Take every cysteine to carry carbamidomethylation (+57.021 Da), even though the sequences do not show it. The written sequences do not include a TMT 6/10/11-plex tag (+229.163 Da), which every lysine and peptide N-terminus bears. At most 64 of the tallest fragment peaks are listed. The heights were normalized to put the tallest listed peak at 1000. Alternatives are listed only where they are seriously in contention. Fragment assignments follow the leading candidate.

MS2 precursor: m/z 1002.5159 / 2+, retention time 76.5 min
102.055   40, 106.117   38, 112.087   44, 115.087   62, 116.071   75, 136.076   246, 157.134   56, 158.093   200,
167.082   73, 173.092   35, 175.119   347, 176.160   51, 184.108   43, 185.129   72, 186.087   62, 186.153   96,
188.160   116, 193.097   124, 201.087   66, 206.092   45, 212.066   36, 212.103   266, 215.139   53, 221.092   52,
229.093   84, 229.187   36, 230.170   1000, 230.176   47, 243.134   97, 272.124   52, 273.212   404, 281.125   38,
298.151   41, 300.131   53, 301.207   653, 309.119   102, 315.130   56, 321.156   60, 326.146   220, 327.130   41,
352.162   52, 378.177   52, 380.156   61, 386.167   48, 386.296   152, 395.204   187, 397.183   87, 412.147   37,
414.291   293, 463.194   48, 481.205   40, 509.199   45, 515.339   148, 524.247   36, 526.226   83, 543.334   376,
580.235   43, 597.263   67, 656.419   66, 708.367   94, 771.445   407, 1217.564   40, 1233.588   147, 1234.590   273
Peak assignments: 230.170: intact tag, 301.207: b1, 771.445: b5, 273.212: a1, 543.334: b3, 175.119: y1, 414.291: b2, 212.103: int. PN, 136.076: Y immonium, 326.146: int. PNN, 158.093: y1-NH3, 395.204: y3, 386.296: a2, 515.339: a3, 1233.588: y11, 193.097: int. GY-CO, 243.134: int. LE, 708.367: y6, 397.183: int. PNNA, 229.093: int. NN, 526.226: int. PNNAE, 185.129: int. AI, 597.263: int. PNNAEA, 201.087: int. AE, 656.419: b4, 186.087: int. NA, 321.156: y2-NH3, 157.134: int. AI-CO, 315.130: int. NAE, 300.131: int. NNA, 215.139: int. LE-CO, 378.177: y3-NH3, 272.124: int. AEA, 221.092: int. GY, 386.167: int. NAEA, 112.087: R-NH3 immonium, 184.108: int. PN-CO, 327.130: int. DPN, 102.055: E immonium, 524.247: y4, 173.092: int. AE-CO
Interpretation: ALELDPNNAEAIEGYR, probability 99%
PTMs: only the fixed ones
Chemical formula: C84[13C]4H139N22[15N]O30
Intensity explained: 82%
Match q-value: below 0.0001
Organism: Drosophila melanogaster
Neutral mass: 2003.017 Da
Residues the ladder does not order: P6-E10, A11-I12, G14-Y15

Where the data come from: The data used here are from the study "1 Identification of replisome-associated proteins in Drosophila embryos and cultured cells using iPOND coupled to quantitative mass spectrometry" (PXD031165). Sampled organism(s): Drosophila melanogaster. Sample conditions: material: whole embryos; time: 3-5 h after egg laying (post-MZT); extract: iPOND streptavidin pull-down of EdU-labelled nascent chromatin; multiplexed conditions: EdU pulse and thymidine chase replicates. Protease for the digest: trypsin. Spectra were acquired by HCD fragmentation.